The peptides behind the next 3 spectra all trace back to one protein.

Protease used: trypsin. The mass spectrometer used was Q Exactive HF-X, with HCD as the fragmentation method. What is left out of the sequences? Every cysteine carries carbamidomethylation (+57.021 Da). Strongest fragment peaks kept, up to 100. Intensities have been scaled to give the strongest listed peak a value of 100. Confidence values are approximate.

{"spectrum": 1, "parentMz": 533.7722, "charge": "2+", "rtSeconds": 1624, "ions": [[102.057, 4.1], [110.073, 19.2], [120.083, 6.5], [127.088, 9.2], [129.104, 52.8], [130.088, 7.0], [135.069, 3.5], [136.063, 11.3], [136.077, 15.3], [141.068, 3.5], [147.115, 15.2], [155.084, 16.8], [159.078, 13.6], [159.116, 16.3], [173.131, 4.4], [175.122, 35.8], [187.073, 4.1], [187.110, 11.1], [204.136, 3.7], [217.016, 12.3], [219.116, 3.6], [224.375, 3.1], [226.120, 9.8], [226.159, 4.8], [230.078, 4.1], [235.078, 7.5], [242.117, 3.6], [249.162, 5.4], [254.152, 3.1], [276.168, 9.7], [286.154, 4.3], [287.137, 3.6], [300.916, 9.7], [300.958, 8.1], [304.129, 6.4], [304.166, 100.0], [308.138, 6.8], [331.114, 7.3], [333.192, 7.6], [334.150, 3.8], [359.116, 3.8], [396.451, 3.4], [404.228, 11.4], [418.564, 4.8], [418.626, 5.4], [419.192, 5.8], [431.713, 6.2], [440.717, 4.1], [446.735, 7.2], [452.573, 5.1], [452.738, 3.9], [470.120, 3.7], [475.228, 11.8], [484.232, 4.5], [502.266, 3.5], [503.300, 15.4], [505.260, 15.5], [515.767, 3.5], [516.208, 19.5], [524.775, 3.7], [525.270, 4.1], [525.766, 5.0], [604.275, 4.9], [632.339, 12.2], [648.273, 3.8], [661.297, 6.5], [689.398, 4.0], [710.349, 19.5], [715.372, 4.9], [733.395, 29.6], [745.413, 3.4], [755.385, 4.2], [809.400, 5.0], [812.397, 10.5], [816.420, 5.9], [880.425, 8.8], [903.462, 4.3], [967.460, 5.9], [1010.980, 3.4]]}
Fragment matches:
| m/z | ion |
|---|---|
| 175.122 | y1 |
| 276.168 | y2 |
| 333.192 | y3 |
| 404.228 | y4 |
| 503.300 | y5 |
| 632.339 | y6 |
| 733.395 | y7 |
| 880.425 | y8 |
| 440.717 | y8(2+) |
| 967.460 | y9 |
| 484.232 | y9(2+) |
| 187.110 | b2 |
| 334.150 | b3 |
| 715.372 | y7-H2O |
| 431.713 | y8-H2O(2+) |
| 903.462 | y9-CH4SO |
| 475.228 | y9-H2O(2+) |
| 159.116 | a2 |
| 102.057 | Imm-E |
Candidate sequences:
1) VSM[Oxidation]TEVAGTR [99%]

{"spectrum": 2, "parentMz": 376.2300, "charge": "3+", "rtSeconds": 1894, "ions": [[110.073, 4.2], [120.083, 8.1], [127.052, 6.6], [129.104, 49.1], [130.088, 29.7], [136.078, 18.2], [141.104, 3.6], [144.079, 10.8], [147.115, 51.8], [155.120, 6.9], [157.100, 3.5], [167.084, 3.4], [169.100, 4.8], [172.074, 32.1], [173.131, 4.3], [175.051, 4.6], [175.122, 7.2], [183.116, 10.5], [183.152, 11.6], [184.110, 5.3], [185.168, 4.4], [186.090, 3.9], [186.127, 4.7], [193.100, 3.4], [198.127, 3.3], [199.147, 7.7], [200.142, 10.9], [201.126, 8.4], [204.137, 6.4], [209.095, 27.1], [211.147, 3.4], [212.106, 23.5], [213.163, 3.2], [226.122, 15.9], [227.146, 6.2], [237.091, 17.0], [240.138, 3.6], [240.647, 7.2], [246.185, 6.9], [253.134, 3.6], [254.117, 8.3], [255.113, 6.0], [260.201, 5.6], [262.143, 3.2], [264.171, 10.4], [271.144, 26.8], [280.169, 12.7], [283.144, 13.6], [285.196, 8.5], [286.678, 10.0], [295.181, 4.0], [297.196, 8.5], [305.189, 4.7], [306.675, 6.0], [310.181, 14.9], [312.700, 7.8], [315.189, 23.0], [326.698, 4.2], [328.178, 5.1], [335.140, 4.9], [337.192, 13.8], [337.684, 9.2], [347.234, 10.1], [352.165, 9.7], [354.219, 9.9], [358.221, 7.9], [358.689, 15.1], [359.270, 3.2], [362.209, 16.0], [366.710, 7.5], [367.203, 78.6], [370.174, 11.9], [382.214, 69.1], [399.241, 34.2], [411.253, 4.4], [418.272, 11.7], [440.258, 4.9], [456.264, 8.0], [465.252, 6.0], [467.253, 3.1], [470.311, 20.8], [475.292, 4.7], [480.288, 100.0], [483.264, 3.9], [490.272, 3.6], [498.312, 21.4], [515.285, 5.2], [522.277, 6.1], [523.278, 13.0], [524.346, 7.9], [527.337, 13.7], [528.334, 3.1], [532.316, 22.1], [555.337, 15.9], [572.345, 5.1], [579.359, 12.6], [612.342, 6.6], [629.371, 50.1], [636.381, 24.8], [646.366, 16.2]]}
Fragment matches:
| m/z | ion |
|---|---|
| 147.115 | y1 |
| 260.201 | y2 |
| 347.234 | y3 |
| 418.272 | y4 |
| 532.316 | y5 |
| 629.371 | y6 |
| 315.189 | y6(2+) |
| 186.127 | b2 |
| 285.196 | b3 |
| 399.241 | b4 |
| 498.312 | b5 |
| 129.104 | y1-H2O |
| 130.088 | y1-NH3 |
| 201.126 | y4-NH3(2+) |
| 515.285 | y5-NH3 |
| 612.342 | y6-NH3 |
| 306.675 | y6-NH3(2+) |
| 169.100 | b2-NH3 |
| 382.214 | b4-NH3 |
| 271.144 | int GVN |
| 283.144 | int PNA |
| 483.264 | int PNASI |
Candidate sequences:
1) KGVNVPNASIK [99%]

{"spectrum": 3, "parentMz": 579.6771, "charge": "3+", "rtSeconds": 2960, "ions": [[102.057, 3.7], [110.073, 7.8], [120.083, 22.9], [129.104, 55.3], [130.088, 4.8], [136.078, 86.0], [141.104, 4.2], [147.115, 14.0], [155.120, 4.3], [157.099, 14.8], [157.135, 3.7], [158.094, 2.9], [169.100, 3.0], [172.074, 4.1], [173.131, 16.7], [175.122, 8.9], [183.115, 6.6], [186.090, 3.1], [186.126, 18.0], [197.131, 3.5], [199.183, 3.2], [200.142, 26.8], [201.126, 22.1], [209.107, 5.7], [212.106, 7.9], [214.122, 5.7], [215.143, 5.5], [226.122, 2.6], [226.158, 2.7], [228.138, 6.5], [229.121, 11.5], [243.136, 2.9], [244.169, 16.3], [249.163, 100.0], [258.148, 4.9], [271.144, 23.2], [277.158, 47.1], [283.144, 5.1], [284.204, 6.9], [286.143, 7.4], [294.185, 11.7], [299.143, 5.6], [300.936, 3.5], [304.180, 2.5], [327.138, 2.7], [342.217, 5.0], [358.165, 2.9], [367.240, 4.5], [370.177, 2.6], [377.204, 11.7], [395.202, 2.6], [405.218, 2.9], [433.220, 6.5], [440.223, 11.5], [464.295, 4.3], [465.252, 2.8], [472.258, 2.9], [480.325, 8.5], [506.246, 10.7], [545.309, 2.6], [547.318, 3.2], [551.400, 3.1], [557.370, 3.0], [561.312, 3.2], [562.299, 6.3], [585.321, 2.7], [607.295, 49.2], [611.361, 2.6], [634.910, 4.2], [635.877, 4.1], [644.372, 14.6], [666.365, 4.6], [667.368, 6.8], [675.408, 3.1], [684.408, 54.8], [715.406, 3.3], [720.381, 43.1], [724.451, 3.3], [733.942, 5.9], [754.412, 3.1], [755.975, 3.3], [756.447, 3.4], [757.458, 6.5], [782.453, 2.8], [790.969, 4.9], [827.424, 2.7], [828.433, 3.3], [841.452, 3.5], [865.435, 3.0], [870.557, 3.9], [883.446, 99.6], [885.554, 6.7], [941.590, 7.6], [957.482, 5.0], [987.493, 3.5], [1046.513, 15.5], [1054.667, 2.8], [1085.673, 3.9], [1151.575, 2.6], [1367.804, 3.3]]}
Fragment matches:
| m/z | ion |
|---|---|
| 147.115 | y1 |
| 377.204 | y3 |
| 547.318 | y5 |
| 644.372 | y6 |
| 757.458 | y7 |
| 885.554 | y8 |
| 1085.673 | y10 |
| 635.877 | y12(2+) |
| 1367.804 | y13 |
| 684.408 | y13(2+) |
| 733.942 | y14(2+) |
| 790.969 | y15(2+) |
| 157.099 | b2 |
| 271.144 | b3 |
| 130.088 | y1-NH3 |
| 258.148 | y2-H2O |
| 675.408 | y13-H2O(2+) |
| 782.453 | y15-NH3(2+) |
| 129.104 | a2 |
| 283.144 | int PNA |
| 370.177 | int PNAS |
| 611.361 | int PNASIK |
| 102.057 | Imm-E |
Candidate sequences:
1) GVNVPNASIKLPGITEK [99%]
Probably mixed in: LYYLTEAMR (2+), giving y1 175.122, b2 277.158, b3 440.223, y4 506.246, y5 607.295, y6 720.381, y7 883.446, y8 1046.513

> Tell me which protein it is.
Pyruvate kinase (pyk, A0A1D2LXA8, Brochothrix thermosphacta).

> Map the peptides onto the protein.
VSMTEVAGTR (93-102), KGVNVPNASIK (157-167), GVNVPNASIKLPGITEK (158-174).

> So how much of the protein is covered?
They cover 28 of 474 residues (6%).